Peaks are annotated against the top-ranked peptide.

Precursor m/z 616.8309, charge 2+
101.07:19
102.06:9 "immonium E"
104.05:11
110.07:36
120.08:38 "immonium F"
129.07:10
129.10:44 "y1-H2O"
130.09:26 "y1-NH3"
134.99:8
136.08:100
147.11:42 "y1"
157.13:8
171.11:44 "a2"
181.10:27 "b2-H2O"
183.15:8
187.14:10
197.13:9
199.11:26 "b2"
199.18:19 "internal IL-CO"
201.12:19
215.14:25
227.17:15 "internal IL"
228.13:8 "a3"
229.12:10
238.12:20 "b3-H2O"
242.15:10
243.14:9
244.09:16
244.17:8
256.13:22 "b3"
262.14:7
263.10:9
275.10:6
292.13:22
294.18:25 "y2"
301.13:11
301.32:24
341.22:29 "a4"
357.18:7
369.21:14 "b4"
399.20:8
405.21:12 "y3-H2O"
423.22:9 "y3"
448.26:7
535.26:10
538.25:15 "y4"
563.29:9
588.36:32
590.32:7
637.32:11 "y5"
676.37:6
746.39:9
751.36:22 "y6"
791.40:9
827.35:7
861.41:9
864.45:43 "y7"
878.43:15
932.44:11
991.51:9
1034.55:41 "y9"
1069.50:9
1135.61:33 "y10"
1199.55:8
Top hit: PTGILNVDEFK, probability 99%
Mods: none
Formula: C56H89N13O18
Calculated mass: 1231.6449 Da
Precursor mass error: +1.9 ppm
Cleavages seen: 10 of 10
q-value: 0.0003
Protein match: Neuron-specific calcium-binding protein hippocalcin (Hpca, P84075)
Position in protein: 39-49
Organism: Mus musculus
Neutral mass: 1231.647 Da
Termini: one end was not made by the enzyme
Residues the ladder does not order: none

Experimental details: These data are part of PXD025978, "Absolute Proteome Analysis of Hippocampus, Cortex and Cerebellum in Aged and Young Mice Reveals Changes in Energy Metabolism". Sample species: Mus musculus. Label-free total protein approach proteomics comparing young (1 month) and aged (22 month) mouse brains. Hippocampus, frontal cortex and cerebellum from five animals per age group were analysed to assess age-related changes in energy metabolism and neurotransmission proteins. Sample conditions: strain: C57BL/10J; extract: SDS lysate, MED FASP LysC and trypsin digest. The enzyme used for digestion was trypsin. The peptide ions were fragmented by HCD; the mass spectrometer was Q Exactive HF.